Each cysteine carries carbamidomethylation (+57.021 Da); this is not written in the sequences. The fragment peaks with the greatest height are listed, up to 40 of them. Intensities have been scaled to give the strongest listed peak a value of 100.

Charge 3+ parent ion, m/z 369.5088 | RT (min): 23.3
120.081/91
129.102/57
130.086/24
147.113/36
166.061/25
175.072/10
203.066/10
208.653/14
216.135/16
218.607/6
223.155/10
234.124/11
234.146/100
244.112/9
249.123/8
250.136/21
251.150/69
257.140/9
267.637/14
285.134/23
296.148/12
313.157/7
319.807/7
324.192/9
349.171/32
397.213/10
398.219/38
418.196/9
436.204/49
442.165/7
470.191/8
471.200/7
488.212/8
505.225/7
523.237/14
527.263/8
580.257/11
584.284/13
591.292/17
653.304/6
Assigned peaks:
ion	m/z
imm F	120.08
y(1)-H2O+	129.10
y(1)-NH3+	130.09
y(1)+	147.11
internal SS	175.07
internal SD	203.07
y(2)-H2O+	216.14
y(4)++	218.61
a(2)+	223.16
y(2)+	234.15
b(2)+	251.15
internal HF-CO	257.14
internal HF	285.13
y(3)+	349.17
b(3)+	398.22
y(4)-H2O+	418.20
y(4)+	436.20
internal HFEG	471.20
y(9)-H2O++	488.21
y(5)-H2O+	505.23
y(5)+	523.24
b(4)+	527.26
y(6)+	580.26
b(5)+	584.28
b(6)-H2O+	653.30
Suggested sequence: IHFEGSSDSK
Confidence: high
Elemental formula: C47H71N13O18
Theoretical neutral mass: 1105.5040 Da
Precursor error: +0.5 ppm
Intensity explained: 79%
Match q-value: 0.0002
Neutral mass: 1105.505 Da
Residues the ladder does not order: I1-H2

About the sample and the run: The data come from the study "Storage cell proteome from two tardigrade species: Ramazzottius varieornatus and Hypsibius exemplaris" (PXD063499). Species in the dataset: Ramazzottius varieornatus and Hypsibius exemplaris. Two tardigrade species with different desiccation tolerance were compared by proteomics of their isolated storage cells, aiming to identify protein differences that could explain the tolerance disparity. Storage cells were isolated from starved adult animals of each species. Sample details: material: storage cells; treatment: starved 48 h. Proteins were proteolysed with trypsin. The instrument was Orbitrap Exploris 480, and the fragmentation method was HCD.